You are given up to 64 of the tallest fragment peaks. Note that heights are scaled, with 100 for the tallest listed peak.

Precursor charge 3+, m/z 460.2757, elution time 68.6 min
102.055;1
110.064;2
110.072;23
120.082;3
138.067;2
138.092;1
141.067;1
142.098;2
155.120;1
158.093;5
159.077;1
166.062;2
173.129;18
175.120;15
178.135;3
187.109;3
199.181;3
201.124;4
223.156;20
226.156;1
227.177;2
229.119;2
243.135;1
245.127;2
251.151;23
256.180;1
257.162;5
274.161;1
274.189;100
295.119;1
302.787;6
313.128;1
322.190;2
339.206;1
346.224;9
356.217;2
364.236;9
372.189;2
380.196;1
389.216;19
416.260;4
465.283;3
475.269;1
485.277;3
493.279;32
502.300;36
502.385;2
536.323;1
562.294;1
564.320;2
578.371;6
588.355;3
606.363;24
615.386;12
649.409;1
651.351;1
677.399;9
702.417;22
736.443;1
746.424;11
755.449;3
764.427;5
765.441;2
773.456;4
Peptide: HILELASILDVR, probability 0.99
Molecular formula: C62H107N17O18
Calculated mass: 1377.7980 Da
Cleavages seen: 10 of 11
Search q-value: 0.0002
Observed mass: 1377.805 Da
What each peak is:
imm E 102.055
imm H 110.072
AS-H2O internal 141.067
y1-NH3 158.093
AS internal 159.077
SI-CO internal 173.129
y1 175.120
IL-CO internal 199.181
SI internal 201.124
a2 223.156
IL internal 227.177
LD internal 229.119
LE internal 243.135
b2 251.151
y2-H2O 256.180
y2-NH3 257.162
y2 274.189
b6^2 339.206
b3-H2O 346.224
ILE internal 356.217
b3 364.236
y3-NH3 372.189
y3 389.216
a4 465.283
b4-H2O 475.269
y4-NH3 485.277
b4 493.279
y4 502.300
a5 578.371
b5-H2O 588.355
b5 606.363
y5 615.386
a6 649.409
b6 677.399
y6 702.417
a7 736.443
b7-H2O 746.424
y7-H2O 755.449
b7 764.427
y7 773.456

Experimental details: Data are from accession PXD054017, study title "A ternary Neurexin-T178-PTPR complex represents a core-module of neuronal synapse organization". Organisms in this study: Mus musculus and Rattus norvegicus. Digest: trypsin. Fragmentation was carried out by HCD.